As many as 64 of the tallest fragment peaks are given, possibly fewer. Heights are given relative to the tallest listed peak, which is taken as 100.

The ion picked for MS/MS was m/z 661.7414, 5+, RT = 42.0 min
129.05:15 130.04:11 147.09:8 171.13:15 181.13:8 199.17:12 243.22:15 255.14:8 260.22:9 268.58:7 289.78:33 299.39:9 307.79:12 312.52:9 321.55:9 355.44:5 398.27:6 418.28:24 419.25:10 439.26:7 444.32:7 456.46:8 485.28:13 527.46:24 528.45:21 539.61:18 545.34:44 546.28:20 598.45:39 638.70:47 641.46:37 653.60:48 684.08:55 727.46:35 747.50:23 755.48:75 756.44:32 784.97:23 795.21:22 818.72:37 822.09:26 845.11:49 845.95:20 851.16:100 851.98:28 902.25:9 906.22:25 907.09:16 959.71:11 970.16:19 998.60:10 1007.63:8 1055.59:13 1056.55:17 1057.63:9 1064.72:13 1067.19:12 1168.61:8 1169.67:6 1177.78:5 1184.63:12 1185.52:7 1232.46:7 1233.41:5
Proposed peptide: (+42.01)-SSARTPLPTLNERDTEQPTLGHLDSKPSSK, probability 0.99
Chemical formula: C139H230N42O51
Bond coverage: 12 of 29
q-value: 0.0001
Protein match: Serine/threonine-protein kinase MARK2 (MARK2, Q7KZI7)
Residues: 2-31
Species: Homo sapiens
Residues the ladder does not order: S1-R4, P6-L7, L10-E16, P18-T19, H22-K26, P27-S29
Annotated peaks: y1-H2O (129.05), y1 (147.09), b2-H2O (199.17), a3 (260.22), y4 (418.28), b4 (444.32), b5 (545.34), y13²⁺ (684.08), a7 (727.46), b7 (755.48), b7+i (756.44), y21³⁺ (784.97), y22³⁺ (818.72), y23³⁺ (851.16), b16²⁺ (906.22), b17²⁺ (970.16), y9 (998.60), y10 (1055.59), y11 (1168.61), y11+i (1169.67)

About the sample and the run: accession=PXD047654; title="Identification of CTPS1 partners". Derived from Homo sapiens. Sample details: strain: HEK293T; material: cells; extract: GFP-Trap immunoprecipitate, on-bead tryptic digest. Peptides were produced with trypsin as the protease. Precursors were fragmented using HCD; instrument: Orbitrap Fusion. Fragment m/z values are accurate only to about 0.5.